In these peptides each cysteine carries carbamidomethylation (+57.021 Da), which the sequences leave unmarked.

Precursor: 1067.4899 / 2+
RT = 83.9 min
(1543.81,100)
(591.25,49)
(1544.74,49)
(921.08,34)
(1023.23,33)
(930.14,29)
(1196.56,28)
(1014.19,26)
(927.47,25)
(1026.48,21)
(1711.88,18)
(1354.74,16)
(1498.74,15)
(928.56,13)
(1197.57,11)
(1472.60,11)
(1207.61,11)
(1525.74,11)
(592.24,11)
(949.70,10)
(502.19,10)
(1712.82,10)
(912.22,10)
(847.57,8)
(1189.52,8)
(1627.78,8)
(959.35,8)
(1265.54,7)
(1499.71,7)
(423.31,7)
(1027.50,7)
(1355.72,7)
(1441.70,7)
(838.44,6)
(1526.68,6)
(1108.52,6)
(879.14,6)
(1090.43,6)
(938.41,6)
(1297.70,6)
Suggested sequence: DYVEEGSGTGIVHQAPAFGEA 99%
Chemical formula: C93H136N24O34 | Precursor error: +0.1 ppm | Share of listed intensity explained: 90% | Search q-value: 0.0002 | Source protein: Isoleucine--tRNA ligase, cytoplasmic (irs1, O13651) | Residues: 307-327 | Species: Schizosaccharomyces pombe | Precursor neutral mass: 2132.965 Da
Marked peaks:
mz,ion
1543.81,b15+
591.25,y6+
1544.74,b15+ 13C
921.08,b18-H2O++
1023.23,b20++
930.14,b18++
1196.56,y12+
1014.19,b20-H2O++
927.47,y9+
1026.48,y10+
1711.88,b17+
1354.74,y14+
1498.74,y16+
928.56,y9+ 13C
1197.57,y12+ 13C
1472.60,b14+
1207.61,b12+
1525.74,b15-H2O+
592.24,y6+ 13C
1712.82,b17+ 13C
1189.52,b12-H2O+
1627.78,y17+
1499.71,y16+ 13C
423.31,y4+
1027.50,y10+ 13C
1355.72,y14+ 13C
1441.70,y15+
1108.52,b11+
879.14,y18++
1090.43,b11-H2O+
938.41,b9+
1297.70,y13+

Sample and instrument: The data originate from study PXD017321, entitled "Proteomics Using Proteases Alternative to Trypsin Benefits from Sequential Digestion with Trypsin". The analysed material came from Schizosaccharomyces pombe OY26. Recorded for this sample: strain: oy26; material: whole cell lysate; extract: in-gel digest with AspN. The enzyme used for digestion was Asp-N. Instrument: LTQ Orbitrap Elite, CID. Fragments were measured at unit resolution, so match them within 0.5 m/z.